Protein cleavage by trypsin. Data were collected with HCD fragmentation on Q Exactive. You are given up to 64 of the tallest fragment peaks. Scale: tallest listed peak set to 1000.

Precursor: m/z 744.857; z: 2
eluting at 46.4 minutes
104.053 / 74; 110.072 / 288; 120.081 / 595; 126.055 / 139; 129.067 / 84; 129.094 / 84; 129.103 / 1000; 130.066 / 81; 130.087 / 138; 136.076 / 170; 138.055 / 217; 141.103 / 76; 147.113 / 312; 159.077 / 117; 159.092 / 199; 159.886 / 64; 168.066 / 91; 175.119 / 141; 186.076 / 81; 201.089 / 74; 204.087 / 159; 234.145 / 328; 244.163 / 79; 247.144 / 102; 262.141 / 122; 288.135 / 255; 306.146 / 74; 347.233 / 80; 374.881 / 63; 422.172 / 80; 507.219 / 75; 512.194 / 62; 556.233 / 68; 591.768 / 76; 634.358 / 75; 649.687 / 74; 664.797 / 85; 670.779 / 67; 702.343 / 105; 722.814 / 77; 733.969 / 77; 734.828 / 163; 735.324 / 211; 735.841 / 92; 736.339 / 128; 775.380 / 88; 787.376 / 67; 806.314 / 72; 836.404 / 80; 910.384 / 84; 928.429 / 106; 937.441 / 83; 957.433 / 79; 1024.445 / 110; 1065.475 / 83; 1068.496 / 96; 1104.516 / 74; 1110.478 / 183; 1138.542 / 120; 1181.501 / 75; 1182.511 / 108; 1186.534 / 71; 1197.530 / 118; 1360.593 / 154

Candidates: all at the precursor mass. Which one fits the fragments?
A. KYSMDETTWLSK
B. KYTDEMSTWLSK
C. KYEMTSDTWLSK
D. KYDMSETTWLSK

C (KYEMTSDTWLSK).

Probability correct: 99%
Peak annotations:
| m/z | ion |
|---|---|
| 147.113 | y(1) |
| 234.145 | y(2) |
| 347.233 | y(3) |
| 634.358 | y(5) |
| 836.404 | y(7) |
| 1068.496 | y(9) |
| 1197.530 | y(10) |
| 1360.593 | y(11) |
| 129.103 | y(1)-H2O |
| 130.087 | y(1)-NH3 |
| 735.841 | parent-H2O^2 |
| 736.339 | parent-NH3^2 |
| 104.053 | immonium M |
| 136.076 | immonium Y |
| 159.092 | immonium W |